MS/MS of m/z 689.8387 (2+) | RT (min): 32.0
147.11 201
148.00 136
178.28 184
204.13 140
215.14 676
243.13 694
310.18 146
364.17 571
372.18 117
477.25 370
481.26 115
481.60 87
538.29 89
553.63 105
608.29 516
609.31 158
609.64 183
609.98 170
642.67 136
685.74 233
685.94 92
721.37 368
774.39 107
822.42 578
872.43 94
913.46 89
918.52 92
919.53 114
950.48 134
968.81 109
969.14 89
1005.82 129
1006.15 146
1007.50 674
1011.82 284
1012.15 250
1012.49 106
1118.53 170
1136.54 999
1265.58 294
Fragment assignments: 147.11 (y1); 204.13 (y2); 215.14 (a2); 243.13 (b2); 364.17 (y3); 372.18 (b3); 477.25 (y4); 608.29 (y5); 721.37 (y6); 822.42 (y7); 950.48 (y8); 1007.50 (y9); 1118.53 (y10-H2O); 1136.54 (y10); 1265.58 (y11)
Candidate: IEEGQTLMIC[Carbamidomethyl]GK (confidence 99%)
Molecular formula: C57H99N15O20S2
Calculated monoisotopic mass: 1377.6632 Da
Precursor mass error: -0.3 ppm
Cleavages seen: 11 of 11
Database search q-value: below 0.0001
Protein match: DNA repair and recombination protein RAD54B (RAD54B, Q9Y620)
Precursor neutral mass: 1377.663 Da

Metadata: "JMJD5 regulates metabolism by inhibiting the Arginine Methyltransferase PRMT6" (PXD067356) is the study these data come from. The study covers Homo sapiens and Mus musculus. Experimental condition: genotype: JMJD5 catalytically dead mutant. The protein sample was treated with trypsin for digestion. Fragmentation: HCD; instrument: Orbitrap Fusion Lumos.